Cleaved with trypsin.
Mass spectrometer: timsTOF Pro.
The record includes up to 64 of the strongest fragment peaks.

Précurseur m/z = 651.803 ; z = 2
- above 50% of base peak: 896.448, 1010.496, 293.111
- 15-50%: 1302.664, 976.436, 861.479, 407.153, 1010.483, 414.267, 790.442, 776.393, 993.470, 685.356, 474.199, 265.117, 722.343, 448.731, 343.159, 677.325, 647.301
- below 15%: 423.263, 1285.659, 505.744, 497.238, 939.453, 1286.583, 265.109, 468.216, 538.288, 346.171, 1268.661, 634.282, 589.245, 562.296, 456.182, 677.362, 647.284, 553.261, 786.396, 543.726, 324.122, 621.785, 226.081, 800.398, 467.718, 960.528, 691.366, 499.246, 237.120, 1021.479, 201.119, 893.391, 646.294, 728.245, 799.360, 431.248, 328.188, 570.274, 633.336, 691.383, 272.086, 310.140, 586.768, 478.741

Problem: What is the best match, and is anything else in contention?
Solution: YENPNFDYLK (confident)

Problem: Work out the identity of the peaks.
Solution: 423.263 -> y3, 538.288 -> y4, 685.356 -> y5, 896.448 -> y7, 448.731 -> y7²⁺, 1010.496 -> y8, 505.744 -> y8²⁺, 570.274 -> y9²⁺, 293.111 -> b2, 407.153 -> b3, 993.470 -> y8-NH3, 497.238 -> y8-NH3²⁺, 265.117 -> a2, 474.199 -> internal-PNFD